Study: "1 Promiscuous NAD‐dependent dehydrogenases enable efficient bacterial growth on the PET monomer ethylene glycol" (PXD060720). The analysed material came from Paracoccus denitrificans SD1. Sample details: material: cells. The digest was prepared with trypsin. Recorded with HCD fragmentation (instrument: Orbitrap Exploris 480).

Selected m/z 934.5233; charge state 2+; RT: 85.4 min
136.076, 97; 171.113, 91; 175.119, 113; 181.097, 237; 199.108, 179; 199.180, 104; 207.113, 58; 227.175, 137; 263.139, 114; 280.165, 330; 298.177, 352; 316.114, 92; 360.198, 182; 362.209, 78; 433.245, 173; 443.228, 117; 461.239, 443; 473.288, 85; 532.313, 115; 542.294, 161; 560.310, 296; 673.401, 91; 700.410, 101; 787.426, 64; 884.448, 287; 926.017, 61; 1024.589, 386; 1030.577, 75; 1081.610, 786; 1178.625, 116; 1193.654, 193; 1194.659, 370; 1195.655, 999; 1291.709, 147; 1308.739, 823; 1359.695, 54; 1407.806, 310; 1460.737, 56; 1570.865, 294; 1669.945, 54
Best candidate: PTVYVLNGPNLNLLGQR (99%)
PTMs: none
Intensity explained: 85%
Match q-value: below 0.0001
Source protein: 3-dehydroquinate dehydratase (aroQ, A1AY18)
Protein positions: 2-18
Species: Paracoccus denitrificans
Precursor neutral mass: 1867.032 Da
Peak annotations:
136.076, 97 = immonium Y; 171.113, 91 = a2; 175.119, 113 = y1; 181.097, 237 = b2-H2O; 199.108, 179 = b2; 199.180, 104 = LL-CO internal; 207.113, 58 = n/a; 227.175, 137 = LL internal; 263.139, 114 = VY internal; 280.165, 330 = b3-H2O; 298.177, 352 = b3; 316.114, 92 = n/a; 360.198, 182 = y3; 362.209, 78 = VYV internal; 433.245, 173 = a4; 443.228, 117 = b4-H2O; 461.239, 443 = b4; 473.288, 85 = y4; 532.313, 115 = a5; 542.294, 161 = b5-H2O; 560.310, 296 = b5; 673.401, 91 = n/a; 700.410, 101 = y6; 787.426, 64 = n/a; 884.448, 287 = n/a; 926.017, 61 = prec-NH3^2+; 1024.589, 386 = y9; 1030.577, 75 = n/a; 1081.610, 786 = y10; 1178.625, 116 = y11-NH3; 1193.654, 193 = n/a; 1194.659, 370 = n/a; 1195.655, 999 = y11; 1291.709, 147 = y12-NH3; 1308.739, 823 = y12; 1359.695, 54 = n/a; 1407.806, 310 = y13; 1460.737, 56 = n/a; 1570.865, 294 = y14; 1669.945, 54 = y15